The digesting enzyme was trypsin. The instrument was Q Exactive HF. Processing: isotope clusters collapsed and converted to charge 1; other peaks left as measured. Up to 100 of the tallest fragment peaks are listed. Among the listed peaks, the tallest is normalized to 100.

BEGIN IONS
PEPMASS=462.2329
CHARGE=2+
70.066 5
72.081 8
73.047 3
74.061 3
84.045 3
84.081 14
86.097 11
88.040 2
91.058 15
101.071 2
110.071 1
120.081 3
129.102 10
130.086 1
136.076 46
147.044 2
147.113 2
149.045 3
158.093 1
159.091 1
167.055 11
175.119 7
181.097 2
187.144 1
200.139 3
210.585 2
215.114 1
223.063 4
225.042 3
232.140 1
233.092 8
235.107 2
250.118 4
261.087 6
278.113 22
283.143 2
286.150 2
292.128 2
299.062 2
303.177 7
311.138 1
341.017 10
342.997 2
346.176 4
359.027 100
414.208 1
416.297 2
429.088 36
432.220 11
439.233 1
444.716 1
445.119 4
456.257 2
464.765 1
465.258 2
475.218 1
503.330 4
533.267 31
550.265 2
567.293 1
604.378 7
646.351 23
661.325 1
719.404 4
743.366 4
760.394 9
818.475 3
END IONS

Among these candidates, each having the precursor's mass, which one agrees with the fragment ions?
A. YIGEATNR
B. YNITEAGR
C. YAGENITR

Answer: B

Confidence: confident
Annotated peaks:
immonium Y	136.076
y5	533.267
y6	646.351
b2	278.113
y4	432.220
immonium L/I	86.097
y7	760.394
y1	175.119
y3	303.177
b2-NH3	261.087
y7-NH3	743.366
a2	250.118
immonium E-H2O	84.045
immonium T	74.061
y3-NH3	286.150
y1-NH3	158.093
y4-H2O	414.208
y2	232.140
b4-NH3	475.218
y2-NH3	215.114